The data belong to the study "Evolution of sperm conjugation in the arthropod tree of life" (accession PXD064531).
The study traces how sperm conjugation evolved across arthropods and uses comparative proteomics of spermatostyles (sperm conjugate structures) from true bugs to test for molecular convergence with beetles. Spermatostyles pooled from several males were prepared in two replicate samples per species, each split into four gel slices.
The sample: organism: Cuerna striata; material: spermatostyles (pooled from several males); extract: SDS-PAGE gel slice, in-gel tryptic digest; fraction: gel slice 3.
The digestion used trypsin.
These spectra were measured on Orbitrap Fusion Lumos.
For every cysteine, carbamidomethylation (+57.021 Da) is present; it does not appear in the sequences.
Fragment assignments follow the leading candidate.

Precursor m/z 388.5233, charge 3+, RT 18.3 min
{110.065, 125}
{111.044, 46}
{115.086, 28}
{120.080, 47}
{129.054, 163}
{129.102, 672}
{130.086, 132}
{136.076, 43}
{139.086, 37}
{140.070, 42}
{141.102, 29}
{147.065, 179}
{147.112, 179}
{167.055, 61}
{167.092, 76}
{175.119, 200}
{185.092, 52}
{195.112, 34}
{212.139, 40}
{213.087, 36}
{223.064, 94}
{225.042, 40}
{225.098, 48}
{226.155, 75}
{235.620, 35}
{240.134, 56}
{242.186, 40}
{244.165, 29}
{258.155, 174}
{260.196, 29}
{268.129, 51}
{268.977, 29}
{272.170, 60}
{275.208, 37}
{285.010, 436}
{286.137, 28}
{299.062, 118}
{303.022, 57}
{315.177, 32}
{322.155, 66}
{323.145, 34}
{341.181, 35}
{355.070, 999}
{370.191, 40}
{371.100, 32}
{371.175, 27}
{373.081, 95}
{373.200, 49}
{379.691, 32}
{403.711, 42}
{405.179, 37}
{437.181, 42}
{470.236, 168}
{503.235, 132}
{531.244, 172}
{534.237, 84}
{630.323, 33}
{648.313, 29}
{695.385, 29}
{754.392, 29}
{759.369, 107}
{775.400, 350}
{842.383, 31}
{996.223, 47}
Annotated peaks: 175.12 -> y(1)+ +R, 322.16 -> y(2)+ +M[+15.9949], 437.18 -> y(3)+ +D, 534.24 -> y(4)+ +P, 759.37 -> y(6)+ +PK, 405.18 -> b(3)+ +M[+15.9949]KE, 630.32 -> b(5)+ +PK, 258.16 -> y(2)-CH4SO+, 470.24 -> y(4)-CH4SO+, 695.39 -> y(6)-CH4SO+, 212.14 -> b(2)-CH4SO+, 341.18 -> b(3)-CH4SO+
Interpretation: M[+15.9949]KEPKPDM[+15.9949]R
Conf.: 0.90
Modified residues: oxidation on M1 and oxidation on M8
Elemental formula: C47H82N14O16S2
Theoretical neutral mass: 1162.5475 Da
Explained intensity: 16%
Order not fixed by the main ion series: M1-E3, P4-K5